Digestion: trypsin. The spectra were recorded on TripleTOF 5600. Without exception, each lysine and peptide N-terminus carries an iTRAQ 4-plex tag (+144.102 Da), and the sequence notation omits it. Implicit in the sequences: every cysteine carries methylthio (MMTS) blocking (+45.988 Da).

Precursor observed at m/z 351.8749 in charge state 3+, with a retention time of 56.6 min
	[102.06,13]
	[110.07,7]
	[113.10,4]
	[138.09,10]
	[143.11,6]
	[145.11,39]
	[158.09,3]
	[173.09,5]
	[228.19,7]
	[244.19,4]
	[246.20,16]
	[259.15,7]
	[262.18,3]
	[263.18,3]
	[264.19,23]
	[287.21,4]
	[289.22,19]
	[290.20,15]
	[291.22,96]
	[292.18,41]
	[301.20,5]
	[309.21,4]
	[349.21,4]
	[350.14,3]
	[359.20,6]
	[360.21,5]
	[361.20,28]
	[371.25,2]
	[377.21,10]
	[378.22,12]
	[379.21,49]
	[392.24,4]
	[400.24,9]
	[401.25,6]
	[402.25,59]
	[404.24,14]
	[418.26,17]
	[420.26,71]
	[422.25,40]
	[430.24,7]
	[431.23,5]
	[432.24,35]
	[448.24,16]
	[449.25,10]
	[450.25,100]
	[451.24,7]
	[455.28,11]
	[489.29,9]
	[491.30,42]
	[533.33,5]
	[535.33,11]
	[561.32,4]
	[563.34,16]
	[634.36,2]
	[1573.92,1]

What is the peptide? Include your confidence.
FSALAEK
Confidence: 99%
Other contenders: n/a

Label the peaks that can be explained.
a1	264.19
y1	291.22
b1	292.18
b2-H2O	361.20
b2	379.21
y2-H2O	402.25
y2	420.26
a3	422.25
b3-H2O	432.24
b3	450.25
y3	491.30
b4	563.34
b5	634.36

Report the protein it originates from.
peptidylprolyl isomerase (DN052_05660, A0A2W1K680), residues 155 to 161; it is shared, with other genes numbering 1.

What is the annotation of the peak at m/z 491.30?
m/z 491.30, ion y3, the last 3 residues (AEK), charge 1+.

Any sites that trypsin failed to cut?
There are none.

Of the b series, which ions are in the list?
b1, b2, b3, b4 and b5.